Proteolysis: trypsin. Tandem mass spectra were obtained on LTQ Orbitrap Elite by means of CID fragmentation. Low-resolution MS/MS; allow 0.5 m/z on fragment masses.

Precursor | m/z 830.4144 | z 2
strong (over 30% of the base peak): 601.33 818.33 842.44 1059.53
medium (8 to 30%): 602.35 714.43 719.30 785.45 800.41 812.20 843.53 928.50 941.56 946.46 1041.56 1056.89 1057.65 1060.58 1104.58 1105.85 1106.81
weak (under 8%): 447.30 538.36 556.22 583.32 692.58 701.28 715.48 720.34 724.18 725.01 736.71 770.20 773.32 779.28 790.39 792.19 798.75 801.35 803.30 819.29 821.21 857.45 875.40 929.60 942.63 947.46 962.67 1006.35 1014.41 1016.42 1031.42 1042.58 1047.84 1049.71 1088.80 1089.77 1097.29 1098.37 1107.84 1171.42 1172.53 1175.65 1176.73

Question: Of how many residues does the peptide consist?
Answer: Number of residues: 16.

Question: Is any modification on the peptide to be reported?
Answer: No, there is none to report.

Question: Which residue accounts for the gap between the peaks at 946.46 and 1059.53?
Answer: Gap: 113.07 | Match: leucine or isoleucine (L/I) | Residue mass: 113.08

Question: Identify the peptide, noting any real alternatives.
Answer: TGYYAYVGALPGGSQR
Confidence: 0.90

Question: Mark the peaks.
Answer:
y4 447.30
y6 601.33
y7 714.43
y8 785.45
y9 842.44
y10 941.56
y11 1104.58
y12 1175.65
b5 556.22
b6 719.30
b7 818.33
b8 875.40
b9 946.46
b10 1059.53
y6-H2O 583.32
b6-H2O 701.28
b7-H2O 800.41
b8-H2O 857.45
b9-H2O 928.50
b10-H2O 1041.56
a7 790.39
y6 13C 602.35
y7 13C 715.48
b6 13C 720.34
b7-H2O 13C 801.35
b7 13C 819.29
y9 13C 843.53
b9-H2O 13C 929.60
y10 13C 942.63
b9 13C 947.46
b10-H2O 13C 1042.58
b10 13C 1060.58

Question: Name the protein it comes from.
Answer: ATP-dependent helicase/nuclease subunit A (addA, Q18AN9), residues 762 to 777.

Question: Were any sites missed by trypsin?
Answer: No missed sites.